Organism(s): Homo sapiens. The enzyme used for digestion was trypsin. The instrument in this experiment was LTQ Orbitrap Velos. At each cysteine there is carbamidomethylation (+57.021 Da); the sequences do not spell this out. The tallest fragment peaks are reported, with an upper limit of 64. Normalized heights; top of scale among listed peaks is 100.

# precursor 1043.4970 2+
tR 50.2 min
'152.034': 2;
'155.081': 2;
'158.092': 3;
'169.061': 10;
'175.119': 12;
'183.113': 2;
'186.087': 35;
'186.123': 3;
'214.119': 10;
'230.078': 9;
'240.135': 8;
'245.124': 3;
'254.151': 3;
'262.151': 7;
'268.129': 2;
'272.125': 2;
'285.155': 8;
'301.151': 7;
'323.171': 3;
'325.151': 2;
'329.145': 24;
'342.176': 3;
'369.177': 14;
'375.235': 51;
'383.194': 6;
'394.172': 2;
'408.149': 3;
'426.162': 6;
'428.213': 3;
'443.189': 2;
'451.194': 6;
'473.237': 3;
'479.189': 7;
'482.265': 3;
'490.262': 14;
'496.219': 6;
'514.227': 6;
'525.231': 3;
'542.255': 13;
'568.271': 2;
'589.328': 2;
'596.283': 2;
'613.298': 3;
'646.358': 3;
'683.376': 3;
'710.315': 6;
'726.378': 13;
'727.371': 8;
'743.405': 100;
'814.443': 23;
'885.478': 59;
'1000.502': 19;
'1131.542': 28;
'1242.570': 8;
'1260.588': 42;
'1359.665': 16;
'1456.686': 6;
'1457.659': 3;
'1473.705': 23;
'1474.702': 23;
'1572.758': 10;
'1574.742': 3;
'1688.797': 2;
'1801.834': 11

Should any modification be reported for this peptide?
No, there is none to report.

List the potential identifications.
GQVGGDVNVEMDAAPGVDLSR
Match confidence: almost certain, 99%

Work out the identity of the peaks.
int. PG 155.08
a2 158.09
b2-NH3 169.06
y1 175.12
b2 186.09
int. VN-CO 186.12
int. VN 214.12
int. GGD 230.08
int. AAP 240.14
y2-NH3 245.12
int. PGV 254.15
y2 262.15
b3-NH3 268.13
int. GDV 272.13
b3 285.16
b4-NH3 325.15
int. DVN 329.15
b4 342.18
int. PGVD 369.18
y3 375.24
int. DVNV 428.21
y4-NH3 473.24
y4 490.26
b6-H2O 496.22
b6 514.23
y5 589.33
b7 613.30
y6 646.36
b8-NH3 710.32
y7-NH3 726.38
y7 743.41
y8 814.44
y9 885.48
y10 1000.50
y11 1131.54
y12-H2O 1242.57
y12 1260.59
y13 1359.67
y14-NH3 1456.69
y14 1473.71
y14 isotope 1474.70
y15 1572.76
y18 1801.83

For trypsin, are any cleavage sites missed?
There are none.

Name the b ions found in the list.
b2, b3, b4, b6 and b7.

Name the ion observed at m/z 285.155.
It is b3 at m/z 285.155: the first 3 residues (GQV), charge 1+.